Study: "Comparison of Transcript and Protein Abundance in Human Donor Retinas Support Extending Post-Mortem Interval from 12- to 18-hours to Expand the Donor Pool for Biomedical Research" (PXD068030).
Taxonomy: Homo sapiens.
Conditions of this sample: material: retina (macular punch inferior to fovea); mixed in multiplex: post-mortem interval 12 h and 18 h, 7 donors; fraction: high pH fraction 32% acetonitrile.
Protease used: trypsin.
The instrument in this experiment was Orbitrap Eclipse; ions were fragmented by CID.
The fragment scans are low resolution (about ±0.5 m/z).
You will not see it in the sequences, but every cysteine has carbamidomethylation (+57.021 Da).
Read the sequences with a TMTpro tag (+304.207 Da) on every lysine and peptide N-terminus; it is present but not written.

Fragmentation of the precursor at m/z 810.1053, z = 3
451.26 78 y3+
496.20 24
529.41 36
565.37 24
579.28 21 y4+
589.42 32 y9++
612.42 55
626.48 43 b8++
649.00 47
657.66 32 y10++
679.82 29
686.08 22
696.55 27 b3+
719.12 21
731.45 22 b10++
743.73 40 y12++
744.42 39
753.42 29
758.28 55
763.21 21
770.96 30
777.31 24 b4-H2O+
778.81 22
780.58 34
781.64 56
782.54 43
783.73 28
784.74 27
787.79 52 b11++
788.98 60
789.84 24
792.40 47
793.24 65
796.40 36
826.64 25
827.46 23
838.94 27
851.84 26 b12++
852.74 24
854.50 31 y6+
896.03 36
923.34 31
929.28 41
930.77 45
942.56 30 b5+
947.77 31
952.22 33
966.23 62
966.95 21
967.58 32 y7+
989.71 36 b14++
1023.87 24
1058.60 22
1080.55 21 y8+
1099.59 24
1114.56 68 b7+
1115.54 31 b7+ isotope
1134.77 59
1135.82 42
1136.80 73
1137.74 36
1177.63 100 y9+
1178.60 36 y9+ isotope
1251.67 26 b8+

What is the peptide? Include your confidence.
VEYVFGDHPLIQFQYIR
Match confidence: confident

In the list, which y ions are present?
y3, y4, y6, y7, y8, y9, y10 and y12.